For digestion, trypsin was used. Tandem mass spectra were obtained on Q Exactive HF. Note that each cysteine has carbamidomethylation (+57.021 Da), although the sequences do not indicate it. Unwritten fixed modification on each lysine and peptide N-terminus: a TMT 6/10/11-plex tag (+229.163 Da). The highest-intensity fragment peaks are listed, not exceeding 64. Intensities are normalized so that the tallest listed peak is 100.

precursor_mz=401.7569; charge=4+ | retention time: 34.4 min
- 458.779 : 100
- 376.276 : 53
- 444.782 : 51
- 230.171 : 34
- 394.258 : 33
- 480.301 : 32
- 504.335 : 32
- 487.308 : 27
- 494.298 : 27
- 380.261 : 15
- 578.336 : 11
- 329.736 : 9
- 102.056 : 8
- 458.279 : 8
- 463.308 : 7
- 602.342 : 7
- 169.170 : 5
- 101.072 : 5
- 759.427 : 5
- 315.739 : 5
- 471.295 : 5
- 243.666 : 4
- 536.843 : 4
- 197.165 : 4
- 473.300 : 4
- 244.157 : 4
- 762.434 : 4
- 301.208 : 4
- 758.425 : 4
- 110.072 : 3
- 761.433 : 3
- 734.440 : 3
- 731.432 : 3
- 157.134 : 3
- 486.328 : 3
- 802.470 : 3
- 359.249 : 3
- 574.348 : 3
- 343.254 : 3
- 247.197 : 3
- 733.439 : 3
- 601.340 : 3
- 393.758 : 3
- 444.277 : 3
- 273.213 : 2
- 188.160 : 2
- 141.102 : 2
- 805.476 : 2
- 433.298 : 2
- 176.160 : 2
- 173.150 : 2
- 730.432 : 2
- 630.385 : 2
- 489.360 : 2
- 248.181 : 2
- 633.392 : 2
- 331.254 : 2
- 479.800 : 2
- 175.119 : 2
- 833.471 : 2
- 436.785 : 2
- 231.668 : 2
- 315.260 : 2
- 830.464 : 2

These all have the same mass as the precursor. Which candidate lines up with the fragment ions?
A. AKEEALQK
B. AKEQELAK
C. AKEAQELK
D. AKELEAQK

Selected: A, AKEEALQK. b and y ion matches: 7 for A, 5 for B, 5 for C and 5 for D.

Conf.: 99%
Peaks accounted for:
m/z 101.072: immonium Q
m/z 102.056: immonium E
m/z 230.171: cleaved tag
m/z 244.157: y2-NH3++
m/z 273.213: a1
m/z 301.208: b1
m/z 329.736: b2++
m/z 359.249: y1-NH3
m/z 376.276: y1
m/z 394.258: b3++
m/z 458.779: b4++
m/z 487.308: y2-NH3
m/z 494.298: b5++
m/z 504.335: y2